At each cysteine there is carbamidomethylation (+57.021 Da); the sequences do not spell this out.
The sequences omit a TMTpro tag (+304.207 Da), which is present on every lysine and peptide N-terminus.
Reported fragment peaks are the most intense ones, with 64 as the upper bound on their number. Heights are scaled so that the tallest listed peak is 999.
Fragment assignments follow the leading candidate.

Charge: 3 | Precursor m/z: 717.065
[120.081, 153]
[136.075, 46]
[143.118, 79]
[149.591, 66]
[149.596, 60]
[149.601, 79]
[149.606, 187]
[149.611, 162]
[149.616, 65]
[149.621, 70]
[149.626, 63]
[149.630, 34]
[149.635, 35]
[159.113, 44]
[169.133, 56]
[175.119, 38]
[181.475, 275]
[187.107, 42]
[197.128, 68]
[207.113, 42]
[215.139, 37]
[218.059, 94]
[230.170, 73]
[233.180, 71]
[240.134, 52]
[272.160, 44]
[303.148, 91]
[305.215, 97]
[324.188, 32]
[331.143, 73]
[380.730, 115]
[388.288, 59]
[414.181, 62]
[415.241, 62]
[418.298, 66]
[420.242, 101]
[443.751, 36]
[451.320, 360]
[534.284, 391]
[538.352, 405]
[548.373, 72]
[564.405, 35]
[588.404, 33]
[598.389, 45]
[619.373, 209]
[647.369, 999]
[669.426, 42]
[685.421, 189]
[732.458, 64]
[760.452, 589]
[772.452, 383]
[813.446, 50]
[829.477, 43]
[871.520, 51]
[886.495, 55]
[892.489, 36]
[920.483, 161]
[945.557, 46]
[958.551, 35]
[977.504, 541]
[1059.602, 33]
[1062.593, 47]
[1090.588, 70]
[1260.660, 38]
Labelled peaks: 451.320 (y1 +K), 538.352 (y2 +S), 685.421 (y3 +F), 772.452 (y4 +S), 871.520 (y5 +V), 958.551 (y6 +S), 1059.602 (y7 +T), 420.242 (b1 +D), 534.284 (b2 +N), 647.369 (b3 +I), 760.452 (b4 +I), 920.483 (b5 +C), 977.504 (b6 +G), 1090.588 (b7 +I), 1260.660 (b9-H2O), 619.373 (a3), 732.458 (a4), 892.489 (a5), 1062.593 (a7), 159.113 (int(SV-CO)), 187.107 (int(SV)), 197.128 (int(IT-H2O)), 215.139 (int(IT)), 218.059 (int(CG)), 272.160 (int(GIT)), 331.143 (int(ICG)), 120.081 (immonium F), 305.215 (intact tag)
Candidates, best first:
1. DNIICGITSVSFSK - 99%
Intensity explained: 68%
Bonds covered: 13 of 13
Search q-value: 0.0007
Precursor neutral mass: 2148.173 Da
Cleavage: one end was not made by the enzyme
Order not shown by the fragments: none

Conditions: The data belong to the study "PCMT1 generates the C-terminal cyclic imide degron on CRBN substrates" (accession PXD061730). Organisms in this study: Homo sapiens and Mus musculus. Experimental condition: run type: fraction series; material: hippocampus; tmt channels: wild type and Crbn knockout mice (4 each); fraction: 4. Proteins were digested with trypsin. How were the spectra acquired? On Orbitrap Eclipse, using HCD.